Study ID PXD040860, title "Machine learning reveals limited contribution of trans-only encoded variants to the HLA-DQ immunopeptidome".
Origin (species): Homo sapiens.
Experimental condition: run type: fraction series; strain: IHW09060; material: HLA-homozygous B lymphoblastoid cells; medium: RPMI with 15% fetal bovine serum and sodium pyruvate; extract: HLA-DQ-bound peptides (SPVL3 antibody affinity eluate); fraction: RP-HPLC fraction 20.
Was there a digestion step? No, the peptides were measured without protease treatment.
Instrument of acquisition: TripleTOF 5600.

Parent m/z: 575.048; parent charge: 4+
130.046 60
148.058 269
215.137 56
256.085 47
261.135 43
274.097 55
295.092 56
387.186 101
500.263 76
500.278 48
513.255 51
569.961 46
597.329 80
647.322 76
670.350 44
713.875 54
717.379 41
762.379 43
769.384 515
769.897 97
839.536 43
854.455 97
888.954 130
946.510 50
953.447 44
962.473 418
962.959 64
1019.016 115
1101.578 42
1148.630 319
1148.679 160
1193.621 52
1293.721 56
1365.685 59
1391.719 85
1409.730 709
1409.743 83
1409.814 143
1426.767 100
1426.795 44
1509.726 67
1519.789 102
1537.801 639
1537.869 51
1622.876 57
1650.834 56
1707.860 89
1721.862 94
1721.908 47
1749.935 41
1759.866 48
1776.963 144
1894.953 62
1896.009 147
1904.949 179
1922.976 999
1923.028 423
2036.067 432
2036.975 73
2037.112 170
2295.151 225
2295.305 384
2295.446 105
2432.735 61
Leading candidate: IERSHRIATETDQIGSEIIE
Conf.: high, 90%
Runners-up: none found
Formula: C96H161N29O36; Share of listed intensity explained: 47%; Protein: Vesicle transport through interaction with t-SNAREs homolog 1B (VTI1B, Q9UEU0); Protein's organism: Homo sapiens; Measured neutral mass: 2296.163 Da
Fragment annotation:
130.046 60 y1-H2O
148.058 269 y1
215.137 56 a2
256.085 47 unassigned
261.135 43 y2
274.097 55 int(GSE)
295.092 56 unassigned
387.186 101 int(IGSE)
500.263 76 unassigned
500.278 48 unassigned
513.255 51 b13³⁺
569.961 46 b15³⁺
597.329 80 b10²⁺
647.322 76 y6
670.350 44 unassigned
713.875 54 unassigned
717.379 41 b19³⁺
762.379 43 b6-NH3
769.384 515 b13²⁺
769.897 97 b13²⁺ iso1
839.536 43 unassigned
854.455 97 b15²⁺
888.954 130 b16-H2O²⁺
946.510 50 b8-NH3
953.447 44 b17-H2O²⁺
962.473 418 b17²⁺
962.959 64 b17²⁺ iso1
1019.016 115 b18²⁺
1101.578 42 unassigned
1148.630 319 unassigned
1148.679 160 unassigned
1193.621 52 b10
1293.721 56 unassigned
1365.685 59 unassigned
1391.719 85 b12-H2O
1409.730 709 b12
1409.743 83 unassigned
1409.814 143 unassigned
1426.767 100 unassigned
1426.795 44 unassigned
1509.726 67 unassigned
1519.789 102 b13-H2O
1537.801 639 b13
1537.869 51 unassigned
1622.876 57 unassigned
1650.834 56 b14
1707.860 89 b15
1721.862 94 unassigned
1721.908 47 unassigned
1749.935 41 unassigned
1759.866 48 unassigned
1776.963 144 b16-H2O
1894.953 62 unassigned
1896.009 147 unassigned
1904.949 179 unassigned
1922.976 999 unassigned
1923.028 423 unassigned
2036.067 432 unassigned
2036.975 73 b18
2037.112 170 unassigned
2295.151 225 unassigned
2295.305 384 unassigned
2295.446 105 unassigned
2432.735 61 unassigned